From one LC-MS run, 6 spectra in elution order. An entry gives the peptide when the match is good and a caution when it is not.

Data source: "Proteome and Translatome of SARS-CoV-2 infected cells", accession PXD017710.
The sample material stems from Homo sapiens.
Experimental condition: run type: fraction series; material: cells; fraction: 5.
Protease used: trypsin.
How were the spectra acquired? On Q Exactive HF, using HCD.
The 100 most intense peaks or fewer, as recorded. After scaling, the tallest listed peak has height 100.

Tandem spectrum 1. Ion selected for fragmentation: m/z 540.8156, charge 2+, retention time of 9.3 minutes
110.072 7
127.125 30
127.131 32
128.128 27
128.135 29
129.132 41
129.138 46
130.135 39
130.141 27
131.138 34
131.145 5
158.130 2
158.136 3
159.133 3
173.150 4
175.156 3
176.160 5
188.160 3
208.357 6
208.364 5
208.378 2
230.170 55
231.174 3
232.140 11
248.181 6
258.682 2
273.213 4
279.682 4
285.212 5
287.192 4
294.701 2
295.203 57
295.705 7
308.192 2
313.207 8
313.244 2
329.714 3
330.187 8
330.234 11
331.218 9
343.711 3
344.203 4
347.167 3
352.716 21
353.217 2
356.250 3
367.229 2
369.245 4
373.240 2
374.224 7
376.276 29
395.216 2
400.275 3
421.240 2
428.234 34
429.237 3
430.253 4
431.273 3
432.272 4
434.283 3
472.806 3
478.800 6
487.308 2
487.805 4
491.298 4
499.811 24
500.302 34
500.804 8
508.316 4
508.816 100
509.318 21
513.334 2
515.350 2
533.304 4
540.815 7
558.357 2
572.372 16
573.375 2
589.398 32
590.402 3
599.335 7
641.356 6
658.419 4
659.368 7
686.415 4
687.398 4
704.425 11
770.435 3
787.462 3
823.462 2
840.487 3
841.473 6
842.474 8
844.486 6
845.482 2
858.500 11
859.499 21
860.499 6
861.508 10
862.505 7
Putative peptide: no reliable match

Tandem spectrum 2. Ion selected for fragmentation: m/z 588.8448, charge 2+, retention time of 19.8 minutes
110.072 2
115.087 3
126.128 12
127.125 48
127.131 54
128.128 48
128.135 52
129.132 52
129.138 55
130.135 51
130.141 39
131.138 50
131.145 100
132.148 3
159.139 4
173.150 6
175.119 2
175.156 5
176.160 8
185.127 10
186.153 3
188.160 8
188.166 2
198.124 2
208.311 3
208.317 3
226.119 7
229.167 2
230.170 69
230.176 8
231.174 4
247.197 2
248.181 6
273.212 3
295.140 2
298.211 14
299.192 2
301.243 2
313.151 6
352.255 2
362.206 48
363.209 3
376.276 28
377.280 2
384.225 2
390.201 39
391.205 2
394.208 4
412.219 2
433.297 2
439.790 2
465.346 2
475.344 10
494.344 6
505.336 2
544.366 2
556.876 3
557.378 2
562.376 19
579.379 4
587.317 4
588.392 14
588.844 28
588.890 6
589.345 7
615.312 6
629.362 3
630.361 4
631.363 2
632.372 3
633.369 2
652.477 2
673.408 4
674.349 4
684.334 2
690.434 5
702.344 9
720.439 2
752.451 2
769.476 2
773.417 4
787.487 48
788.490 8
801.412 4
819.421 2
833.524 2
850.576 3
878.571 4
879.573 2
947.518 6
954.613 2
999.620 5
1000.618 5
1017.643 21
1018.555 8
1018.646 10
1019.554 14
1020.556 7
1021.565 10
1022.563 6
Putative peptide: unassigned

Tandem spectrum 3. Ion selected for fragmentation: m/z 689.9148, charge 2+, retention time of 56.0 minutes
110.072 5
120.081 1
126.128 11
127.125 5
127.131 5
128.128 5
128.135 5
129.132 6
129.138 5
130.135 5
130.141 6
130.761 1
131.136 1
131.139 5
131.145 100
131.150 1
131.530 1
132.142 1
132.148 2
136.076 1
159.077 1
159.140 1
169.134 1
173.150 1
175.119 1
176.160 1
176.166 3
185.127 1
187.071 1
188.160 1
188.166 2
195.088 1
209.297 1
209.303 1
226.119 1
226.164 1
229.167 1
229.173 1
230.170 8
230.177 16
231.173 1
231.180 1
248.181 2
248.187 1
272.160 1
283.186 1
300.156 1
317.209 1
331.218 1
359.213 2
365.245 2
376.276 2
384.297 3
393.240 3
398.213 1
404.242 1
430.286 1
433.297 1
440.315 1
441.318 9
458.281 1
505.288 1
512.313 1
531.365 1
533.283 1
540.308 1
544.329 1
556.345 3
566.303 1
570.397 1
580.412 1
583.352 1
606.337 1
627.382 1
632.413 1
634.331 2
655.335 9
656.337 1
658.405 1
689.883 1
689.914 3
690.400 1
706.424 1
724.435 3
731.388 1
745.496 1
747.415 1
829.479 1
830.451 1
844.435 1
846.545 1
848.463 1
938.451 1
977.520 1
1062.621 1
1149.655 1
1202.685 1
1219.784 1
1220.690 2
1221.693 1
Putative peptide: unknown

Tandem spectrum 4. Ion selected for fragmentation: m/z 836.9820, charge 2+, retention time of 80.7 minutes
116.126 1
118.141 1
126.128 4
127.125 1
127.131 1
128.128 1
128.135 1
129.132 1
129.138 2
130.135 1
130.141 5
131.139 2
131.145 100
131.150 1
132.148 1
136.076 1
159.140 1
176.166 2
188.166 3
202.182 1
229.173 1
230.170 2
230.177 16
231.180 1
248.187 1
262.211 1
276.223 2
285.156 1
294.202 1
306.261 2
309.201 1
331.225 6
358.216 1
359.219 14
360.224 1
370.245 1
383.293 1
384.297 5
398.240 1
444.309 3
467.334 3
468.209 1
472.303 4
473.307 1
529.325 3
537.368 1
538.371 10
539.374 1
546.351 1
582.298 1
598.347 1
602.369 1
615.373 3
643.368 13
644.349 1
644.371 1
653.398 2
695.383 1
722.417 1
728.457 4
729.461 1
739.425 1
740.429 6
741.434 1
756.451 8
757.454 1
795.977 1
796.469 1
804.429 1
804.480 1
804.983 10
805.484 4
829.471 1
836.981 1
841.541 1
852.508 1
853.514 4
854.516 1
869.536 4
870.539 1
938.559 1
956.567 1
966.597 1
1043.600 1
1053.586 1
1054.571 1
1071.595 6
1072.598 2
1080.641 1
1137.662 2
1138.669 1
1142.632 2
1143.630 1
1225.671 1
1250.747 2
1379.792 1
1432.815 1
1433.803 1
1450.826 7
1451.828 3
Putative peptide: none found

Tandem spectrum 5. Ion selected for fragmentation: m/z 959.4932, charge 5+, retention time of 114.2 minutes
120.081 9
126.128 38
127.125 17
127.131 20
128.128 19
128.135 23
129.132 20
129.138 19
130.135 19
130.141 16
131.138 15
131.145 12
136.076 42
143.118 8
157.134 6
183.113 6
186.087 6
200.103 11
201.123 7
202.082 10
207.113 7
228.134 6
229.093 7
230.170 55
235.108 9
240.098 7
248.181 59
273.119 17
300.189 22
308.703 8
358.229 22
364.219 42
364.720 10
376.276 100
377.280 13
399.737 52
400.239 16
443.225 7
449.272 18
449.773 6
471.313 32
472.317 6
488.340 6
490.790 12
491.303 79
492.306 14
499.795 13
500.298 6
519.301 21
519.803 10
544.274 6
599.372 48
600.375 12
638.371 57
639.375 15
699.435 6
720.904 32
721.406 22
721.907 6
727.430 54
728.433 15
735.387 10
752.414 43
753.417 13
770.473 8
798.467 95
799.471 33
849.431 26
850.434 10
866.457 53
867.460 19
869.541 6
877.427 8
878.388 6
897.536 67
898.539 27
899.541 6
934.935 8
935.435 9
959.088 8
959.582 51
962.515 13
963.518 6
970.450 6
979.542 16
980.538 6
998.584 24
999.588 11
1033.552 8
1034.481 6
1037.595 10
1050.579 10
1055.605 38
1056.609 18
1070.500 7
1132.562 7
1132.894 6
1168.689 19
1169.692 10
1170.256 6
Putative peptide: unknown

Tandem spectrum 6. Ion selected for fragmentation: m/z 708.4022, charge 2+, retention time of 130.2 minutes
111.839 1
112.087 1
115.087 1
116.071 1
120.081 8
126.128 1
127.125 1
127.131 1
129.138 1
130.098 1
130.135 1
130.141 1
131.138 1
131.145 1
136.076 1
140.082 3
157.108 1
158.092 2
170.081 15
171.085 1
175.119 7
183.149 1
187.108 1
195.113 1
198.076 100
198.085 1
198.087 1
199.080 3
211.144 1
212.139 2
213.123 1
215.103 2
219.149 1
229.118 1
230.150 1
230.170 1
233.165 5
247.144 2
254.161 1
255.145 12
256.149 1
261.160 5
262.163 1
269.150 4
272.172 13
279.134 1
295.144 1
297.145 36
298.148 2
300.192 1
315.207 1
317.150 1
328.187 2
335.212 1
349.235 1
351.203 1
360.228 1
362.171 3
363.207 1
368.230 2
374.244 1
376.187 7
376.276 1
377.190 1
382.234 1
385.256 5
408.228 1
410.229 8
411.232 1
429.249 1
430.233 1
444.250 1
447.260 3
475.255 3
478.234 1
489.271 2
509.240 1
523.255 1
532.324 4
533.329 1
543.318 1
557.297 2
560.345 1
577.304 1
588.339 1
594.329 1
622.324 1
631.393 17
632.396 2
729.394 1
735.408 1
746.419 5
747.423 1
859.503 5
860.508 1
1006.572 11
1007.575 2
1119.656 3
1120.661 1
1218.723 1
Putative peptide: unidentified